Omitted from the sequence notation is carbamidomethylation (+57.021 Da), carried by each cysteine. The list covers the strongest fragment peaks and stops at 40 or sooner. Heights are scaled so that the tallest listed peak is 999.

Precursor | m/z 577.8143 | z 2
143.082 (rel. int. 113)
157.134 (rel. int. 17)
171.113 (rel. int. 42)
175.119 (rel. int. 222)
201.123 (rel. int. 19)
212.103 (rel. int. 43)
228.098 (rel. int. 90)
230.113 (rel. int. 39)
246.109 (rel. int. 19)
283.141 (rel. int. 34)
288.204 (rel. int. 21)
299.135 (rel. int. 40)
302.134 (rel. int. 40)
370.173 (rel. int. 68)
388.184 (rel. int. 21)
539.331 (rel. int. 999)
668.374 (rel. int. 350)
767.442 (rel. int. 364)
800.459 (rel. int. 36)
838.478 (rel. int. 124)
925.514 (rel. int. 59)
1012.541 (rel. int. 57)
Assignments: 175.119: y1 | 539.331: y5 | 668.374: y6 | 767.442: y7 | 838.478: y8 | 925.514: y9 | 1012.541: y10 | 143.082: b2 | 230.113: b3 | 388.184: b5 | 212.103: b3-H2O | 299.135: b4-H2O | 370.173: b5-H2O | 171.113: int. AV | 228.098: int. ASS-H2O | 246.109: int. ASS
Peptide call: AASSAVEPPVAR
Estimated probability: 99%
Calculated mass: 1153.6091 Da; Precursor mass error: +4.2 ppm; Bond coverage: 7 of 11; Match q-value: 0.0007; Neutral mass: 1153.614 Da

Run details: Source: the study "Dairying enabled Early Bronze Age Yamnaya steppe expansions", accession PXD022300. The sample was digested using trypsin. Acquisition instrument: Q Exactive HF.